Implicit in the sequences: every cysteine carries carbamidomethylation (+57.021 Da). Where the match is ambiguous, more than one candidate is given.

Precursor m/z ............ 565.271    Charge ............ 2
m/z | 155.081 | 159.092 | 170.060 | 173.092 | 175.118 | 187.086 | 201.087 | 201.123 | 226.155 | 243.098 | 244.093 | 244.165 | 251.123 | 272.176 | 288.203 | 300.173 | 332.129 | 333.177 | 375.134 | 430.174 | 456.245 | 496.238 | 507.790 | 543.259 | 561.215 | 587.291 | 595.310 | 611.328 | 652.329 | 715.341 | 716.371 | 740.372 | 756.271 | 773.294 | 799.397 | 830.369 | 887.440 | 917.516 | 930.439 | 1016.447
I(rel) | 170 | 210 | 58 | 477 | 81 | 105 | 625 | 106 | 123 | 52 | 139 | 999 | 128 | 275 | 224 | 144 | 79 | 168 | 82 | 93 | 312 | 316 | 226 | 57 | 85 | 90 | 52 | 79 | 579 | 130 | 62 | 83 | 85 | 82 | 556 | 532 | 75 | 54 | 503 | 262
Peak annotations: 288.203: y2; 740.372: y6; 175.118: y1; 611.328: y5; 887.440: y7; 243.098: b2
Peptide: (+42.01)-AEFEDAHLR
Reliability: 90%
Calculated monoisotopic mass: 1128.5200 Da | Backbone bonds with an ion: 5 of 8 | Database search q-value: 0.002 | Protein match: PilZ domain-containing protein (aq_1687, O67595) | Location: 2-10

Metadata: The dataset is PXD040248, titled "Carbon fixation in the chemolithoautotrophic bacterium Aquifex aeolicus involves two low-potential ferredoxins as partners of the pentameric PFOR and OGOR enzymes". Species sampled: Aquifex aeolicus. The sample: strain: VF5; material: cells; medium: SME mineral medium with thiosulfate under H2/CO2; time: late exponential phase; extract: total protein extract (5% SDS), S-Trap digestion. enzyme=trypsin. The mass spectrometer used was Q Exactive, with HCD as the fragmentation method.